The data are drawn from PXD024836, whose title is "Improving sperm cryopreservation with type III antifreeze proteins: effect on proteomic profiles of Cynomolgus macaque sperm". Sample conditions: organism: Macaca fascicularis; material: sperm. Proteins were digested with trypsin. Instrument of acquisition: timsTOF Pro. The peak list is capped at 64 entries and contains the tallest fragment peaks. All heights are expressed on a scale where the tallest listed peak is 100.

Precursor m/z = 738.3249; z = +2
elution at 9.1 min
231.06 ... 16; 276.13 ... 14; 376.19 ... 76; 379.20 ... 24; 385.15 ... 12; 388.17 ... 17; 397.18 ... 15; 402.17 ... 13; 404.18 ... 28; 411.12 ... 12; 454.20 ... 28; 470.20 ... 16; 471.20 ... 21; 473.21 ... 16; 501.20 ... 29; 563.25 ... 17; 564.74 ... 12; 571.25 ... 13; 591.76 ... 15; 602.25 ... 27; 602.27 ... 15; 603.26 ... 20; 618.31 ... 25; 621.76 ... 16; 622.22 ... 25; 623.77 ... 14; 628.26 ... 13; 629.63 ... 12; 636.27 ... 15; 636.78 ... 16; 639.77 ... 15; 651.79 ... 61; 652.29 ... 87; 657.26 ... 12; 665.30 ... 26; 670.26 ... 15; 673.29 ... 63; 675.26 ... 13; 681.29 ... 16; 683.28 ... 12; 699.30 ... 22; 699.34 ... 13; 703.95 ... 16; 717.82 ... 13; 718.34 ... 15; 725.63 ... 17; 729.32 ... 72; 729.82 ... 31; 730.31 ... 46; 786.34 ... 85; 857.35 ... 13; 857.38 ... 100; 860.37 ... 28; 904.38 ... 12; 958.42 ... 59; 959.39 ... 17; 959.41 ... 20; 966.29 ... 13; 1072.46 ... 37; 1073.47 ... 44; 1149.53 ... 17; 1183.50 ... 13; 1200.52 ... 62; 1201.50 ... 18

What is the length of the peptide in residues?
A total of 14 residues.

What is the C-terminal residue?
Lysine, i.e. K.

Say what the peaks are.
y3	470.20
y4	571.25
y5	699.30
y6	786.34
y7	857.38
y8	958.42
y9	1072.46
y11	1200.52
y12++	636.27
b3	276.13
b5	404.18
y5-H2O	681.29
y8-NH3++	471.20
y10-H2O++	563.25
y11-NH3	1183.50
y11-H2O++	591.76
b6-NH3	501.20
b7-NH3	602.25
b8-NH3	673.29
a5	376.19
prec-H2O++	729.32
prec-NH3++	729.82
y12++ iso1	636.78
prec-NH3++ iso1	730.31

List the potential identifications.
1) FGAGANTASQTC[Carbamidomethyl]YK (0.99)

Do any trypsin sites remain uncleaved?
No, none.

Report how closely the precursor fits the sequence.
By calculation the m/z is 738.3328, which means an error of -10.7 ppm.